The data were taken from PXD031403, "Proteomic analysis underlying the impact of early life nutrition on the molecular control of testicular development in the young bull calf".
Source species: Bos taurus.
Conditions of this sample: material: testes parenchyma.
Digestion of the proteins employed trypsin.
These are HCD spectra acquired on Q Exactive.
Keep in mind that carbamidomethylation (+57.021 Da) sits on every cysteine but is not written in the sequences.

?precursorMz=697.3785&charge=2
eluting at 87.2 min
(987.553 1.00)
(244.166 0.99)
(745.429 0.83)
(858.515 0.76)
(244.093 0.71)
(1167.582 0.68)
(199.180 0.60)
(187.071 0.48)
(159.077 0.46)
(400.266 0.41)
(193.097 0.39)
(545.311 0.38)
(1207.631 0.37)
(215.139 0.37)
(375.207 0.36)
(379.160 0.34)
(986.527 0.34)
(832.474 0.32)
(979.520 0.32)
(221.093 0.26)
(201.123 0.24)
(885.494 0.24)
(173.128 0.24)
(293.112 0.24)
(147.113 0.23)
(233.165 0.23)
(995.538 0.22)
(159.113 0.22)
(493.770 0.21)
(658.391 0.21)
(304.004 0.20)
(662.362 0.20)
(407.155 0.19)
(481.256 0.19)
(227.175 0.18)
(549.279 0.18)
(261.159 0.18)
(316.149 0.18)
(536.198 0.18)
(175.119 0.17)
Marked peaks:
175.119  y1 +R
549.279  y4 +CIT
662.362  y5 +I
832.474  y7 +GL
995.538  y8 +Y
1167.582  y10 +GD
227.175  b2 +IL
199.180  a2
Best hit: ILGDYGLICITR (prob. 0.99)
Modifications: only the fixed ones | Elemental formula: C62H104N16O18S | Calculated monoisotopic mass: 1392.7435 Da | Matched intensity: 18% | Bond coverage: 6 of 11 | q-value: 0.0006